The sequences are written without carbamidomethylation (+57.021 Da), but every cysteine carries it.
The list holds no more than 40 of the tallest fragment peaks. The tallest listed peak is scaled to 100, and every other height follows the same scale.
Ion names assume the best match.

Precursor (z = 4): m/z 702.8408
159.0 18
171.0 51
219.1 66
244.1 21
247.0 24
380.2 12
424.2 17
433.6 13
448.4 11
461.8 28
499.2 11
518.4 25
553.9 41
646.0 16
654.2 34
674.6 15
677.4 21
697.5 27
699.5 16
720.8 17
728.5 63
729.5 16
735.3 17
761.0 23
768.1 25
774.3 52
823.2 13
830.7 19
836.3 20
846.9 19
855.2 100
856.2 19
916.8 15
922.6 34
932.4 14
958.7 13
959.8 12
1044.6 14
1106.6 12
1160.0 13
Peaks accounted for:
* 518.4 = y6
* 728.5 = y8
* 433.6 = y9^2+
* 922.6 = y10
* 461.8 = y10^2+
* 1106.6 = y12
* 553.9 = y12^2+
* 646.0 = y14^2+
* 674.6 = y15^2+
* 916.8 = y20^2+
* 654.2 = y21^3+
* 697.5 = y22^3+
* 1160.0 = y24^2+
* 247.0 = b2
* 219.1 = a2
* 855.2 = y26^3+ or b26^3+
* 159.0 = immonium W
* 729.5 = y8 M+1
Leading candidate: DMGWDDEKVNVN(deam)GGAIAIGHPIGASGAR 75%; else DMGWDDEKVN(deam)VNGGAIAIGHPIGASGAR 20%
Too few site-determining ions to place the modification firmly.
Neutral mass: 2807.334 Da

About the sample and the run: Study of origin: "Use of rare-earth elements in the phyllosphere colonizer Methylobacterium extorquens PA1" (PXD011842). Sampled organism(s): Methylorubrum extorquens PA1. Recorded for this sample: strain: PA1; material: bacterial cells. enzyme=trypsin. Note that the data were acquired on Orbitrap Fusion with HCD fragmentation. Fragments were measured at unit resolution, so match them within 0.5 m/z.